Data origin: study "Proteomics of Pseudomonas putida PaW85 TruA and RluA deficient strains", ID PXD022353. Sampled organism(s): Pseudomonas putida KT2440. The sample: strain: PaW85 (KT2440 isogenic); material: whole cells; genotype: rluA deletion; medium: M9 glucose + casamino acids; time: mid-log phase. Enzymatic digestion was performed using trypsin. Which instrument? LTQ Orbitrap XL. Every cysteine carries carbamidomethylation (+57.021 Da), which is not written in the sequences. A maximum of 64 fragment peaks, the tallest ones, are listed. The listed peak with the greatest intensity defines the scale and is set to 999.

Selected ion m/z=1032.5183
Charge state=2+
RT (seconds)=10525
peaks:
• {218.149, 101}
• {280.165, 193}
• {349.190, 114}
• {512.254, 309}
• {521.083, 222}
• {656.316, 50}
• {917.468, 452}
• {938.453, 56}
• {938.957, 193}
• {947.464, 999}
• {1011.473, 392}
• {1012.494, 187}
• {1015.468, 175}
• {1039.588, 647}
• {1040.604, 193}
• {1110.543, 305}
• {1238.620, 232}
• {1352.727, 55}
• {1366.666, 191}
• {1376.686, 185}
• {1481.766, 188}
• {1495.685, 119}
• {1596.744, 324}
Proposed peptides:
  AVPSLTEQQVEEAGIYMAK: very high, 99%
Modified residues: none
Formula: C90H146N22O31S
Precursor mass error: -1.2 ppm
Bond coverage: 10 of 18
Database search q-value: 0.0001
Species: Pseudomonas putida
Residues whose order the peaks leave open: A1-V2, P3-L5, E11-I15, A18-K19
Assigned peaks: 218.149 y2; 349.190 y3; 512.254 y4; 938.453 y17-H2O++; 938.957 y17-NH3++; 947.464 y17++; 1011.473 y9; 1110.543 y10; 1238.620 y11; 1366.666 y12; 1495.685 y13; 1596.744 y14